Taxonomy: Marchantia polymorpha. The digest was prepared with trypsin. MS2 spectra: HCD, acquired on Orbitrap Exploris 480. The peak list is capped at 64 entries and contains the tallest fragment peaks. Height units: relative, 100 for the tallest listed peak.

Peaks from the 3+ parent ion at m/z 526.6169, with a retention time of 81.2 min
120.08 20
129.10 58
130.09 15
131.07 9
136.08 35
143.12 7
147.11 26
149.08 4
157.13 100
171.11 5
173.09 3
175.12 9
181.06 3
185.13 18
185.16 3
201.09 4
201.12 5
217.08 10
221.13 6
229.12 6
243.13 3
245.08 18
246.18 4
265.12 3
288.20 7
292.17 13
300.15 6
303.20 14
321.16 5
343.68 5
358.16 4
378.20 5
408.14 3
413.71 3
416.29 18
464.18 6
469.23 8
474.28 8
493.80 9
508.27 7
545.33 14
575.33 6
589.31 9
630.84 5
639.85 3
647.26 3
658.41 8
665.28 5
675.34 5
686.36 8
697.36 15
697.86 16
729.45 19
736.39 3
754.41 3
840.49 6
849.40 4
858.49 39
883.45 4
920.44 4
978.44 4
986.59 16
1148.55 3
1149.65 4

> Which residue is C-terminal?
K (lysine).

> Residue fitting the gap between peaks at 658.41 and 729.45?
The gap amounts to 71.04; the matching residue is alanine (A) at residue mass 71.04.

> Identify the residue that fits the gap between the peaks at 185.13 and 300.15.
They sit 115.02 apart, and that matches aspartate (D) (residue mass 115.03).

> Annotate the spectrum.
  147.11 y1 +K
  246.18 y2 +V
  303.20 y3 +G
  416.29 y4 +L
  545.33 y5 +E
  658.41 y6 +L
  729.45 y7 +A
  858.49 y8 +E
  986.59 y9 +K
  493.80 y9^2+
  1149.65 y10 +Y
  575.33 y10^2+
  639.85 y11^2+ +E
  697.36 y12^2+ +D
  185.13 b2 +AL
  300.15 b3 +D
  849.40 b7
  920.44 b8 +A
  129.10 y1-H2O
  130.09 y1-NH3
  840.49 y8-H2O
  630.84 y11-H2O^2+
  157.13 a2
  143.12 LG-CO internal
  171.11 LG internal
  173.09 EA-CO internal
  201.09 EA internal
  201.12 LD-CO internal
  217.08 DE-CO internal
  229.12 LD internal
  243.13 LE internal
  245.08 DE internal
  292.17 YK internal
  358.16 LDE internal
  408.14 DEY internal
  136.08 immonium Y
  697.86 y12^2+ isotope

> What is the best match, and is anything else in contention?
ALDEYKEALELGVK (prob. 99%)

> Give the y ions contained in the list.
y1, y2, y3, y4, y5, y6, y7, y8, y9, y10, y11 and y12.

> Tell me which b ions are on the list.
b2, b3, b7 and b8.

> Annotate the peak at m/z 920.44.
m/z 920.44 = b8; the first 8 residues (ALDEYKEA), charge 1+.